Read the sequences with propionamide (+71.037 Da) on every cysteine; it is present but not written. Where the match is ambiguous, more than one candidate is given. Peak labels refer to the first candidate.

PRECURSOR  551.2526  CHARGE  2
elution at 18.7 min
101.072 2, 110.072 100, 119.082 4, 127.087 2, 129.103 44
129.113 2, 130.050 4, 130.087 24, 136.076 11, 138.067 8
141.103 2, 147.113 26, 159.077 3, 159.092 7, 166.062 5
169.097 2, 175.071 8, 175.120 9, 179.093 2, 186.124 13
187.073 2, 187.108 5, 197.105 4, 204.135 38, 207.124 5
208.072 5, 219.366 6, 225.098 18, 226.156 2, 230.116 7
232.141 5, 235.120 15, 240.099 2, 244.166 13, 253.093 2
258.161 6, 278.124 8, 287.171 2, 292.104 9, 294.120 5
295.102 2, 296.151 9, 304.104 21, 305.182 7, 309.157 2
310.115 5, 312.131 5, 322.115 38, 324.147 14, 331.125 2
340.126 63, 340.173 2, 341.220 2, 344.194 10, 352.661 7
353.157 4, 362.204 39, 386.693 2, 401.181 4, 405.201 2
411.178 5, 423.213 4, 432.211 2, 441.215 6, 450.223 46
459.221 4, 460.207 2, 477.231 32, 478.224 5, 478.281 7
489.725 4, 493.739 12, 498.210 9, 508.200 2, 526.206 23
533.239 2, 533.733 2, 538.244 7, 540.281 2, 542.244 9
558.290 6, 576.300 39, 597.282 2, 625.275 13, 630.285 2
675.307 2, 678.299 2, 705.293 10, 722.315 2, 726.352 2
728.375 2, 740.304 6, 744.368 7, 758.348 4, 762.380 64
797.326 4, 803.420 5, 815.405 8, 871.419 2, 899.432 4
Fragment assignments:
mz,ion
110.072,immonium H
129.103,y1-H2O
130.087,y1-NH3
147.113,y1
159.077,int. GT
159.092,immonium W
175.071,a2
186.124,y2-H2O
187.108,y2-NH3
197.105,int. SH-CO
204.135,y2
225.098,int. SH
230.116,y5-H2O++
287.171,y3-H2O
296.151,int. HW-CO
305.182,y3
312.131,a3
322.115,b3-H2O
324.147,int. HW
331.125,int. DGTG
340.126,b3
344.194,y4-H2O
362.204,y4
401.181,int. WVD
411.178,int. SHW
423.213,int. HWV
441.215,y8-H2O++
450.223,y8++
459.221,y5-H2O
460.207,y5-NH3
477.231,y5
493.739,y9++
498.210,a4
508.200,b4-H2O
526.206,b4
538.244,int. HWVD
542.244,precursor-H2O++
558.290,y6-H2O
576.300,y6
597.282,a5
625.275,b5
740.304,b6
744.368,y7-H2O
762.380,y7
797.326,b7
899.432,y8
Sequence: DSHWVDGTGK - 99%
Modifications: none
Elemental formula: C47H68N14O17
Precursor error: +1.8 ppm
Intensity explained: 76%
Backbone bonds with an ion: 9 of 9
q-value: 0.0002
Order not shown by the fragments: none

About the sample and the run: The protease here was trypsin. What were the spectra measured on? Q Exactive.